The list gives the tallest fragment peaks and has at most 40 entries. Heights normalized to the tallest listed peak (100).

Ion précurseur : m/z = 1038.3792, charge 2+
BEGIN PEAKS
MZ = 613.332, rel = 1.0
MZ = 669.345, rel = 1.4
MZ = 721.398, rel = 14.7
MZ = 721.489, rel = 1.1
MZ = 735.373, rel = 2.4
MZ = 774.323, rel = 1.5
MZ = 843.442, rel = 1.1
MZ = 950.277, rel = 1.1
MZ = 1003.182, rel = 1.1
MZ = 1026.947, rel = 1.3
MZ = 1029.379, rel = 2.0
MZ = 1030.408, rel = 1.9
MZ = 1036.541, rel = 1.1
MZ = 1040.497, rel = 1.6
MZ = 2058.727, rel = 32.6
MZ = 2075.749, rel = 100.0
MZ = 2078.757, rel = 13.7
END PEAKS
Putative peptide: QNDC(cam)GDNSDEKDC(cam)DEFK
Posterior probability: 60%
Neutral mass: 2074.744 Da
Peaks accounted for:
BEGIN PEAKS
MZ = 613.332, rel = 1.0, label = unknown
MZ = 669.345, rel = 1.4, label = unknown
MZ = 721.398, rel = 14.7, label = unknown
MZ = 721.489, rel = 1.1, label = unknown
MZ = 735.373, rel = 2.4, label = unknown
MZ = 774.323, rel = 1.5, label = unknown
MZ = 843.442, rel = 1.1, label = unknown
MZ = 950.277, rel = 1.1, label = unknown
MZ = 1003.182, rel = 1.1, label = unknown
MZ = 1026.947, rel = 1.3, label = unknown
MZ = 1029.379, rel = 2.0, label = prec-H2O^2+
MZ = 1030.408, rel = 1.9, label = unknown
MZ = 1036.541, rel = 1.1, label = unknown
MZ = 1040.497, rel = 1.6, label = unknown
MZ = 2058.727, rel = 32.6, label = unknown
MZ = 2075.749, rel = 100.0, label = prec
MZ = 2078.757, rel = 13.7, label = unknown
END PEAKS

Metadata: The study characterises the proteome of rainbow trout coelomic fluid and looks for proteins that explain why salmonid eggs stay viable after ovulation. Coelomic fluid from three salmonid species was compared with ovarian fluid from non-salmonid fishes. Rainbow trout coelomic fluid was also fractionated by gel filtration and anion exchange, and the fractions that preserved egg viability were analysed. Enzyme used for proteolysis: trypsin. Tandem mass spectra were obtained on timsTOF Pro.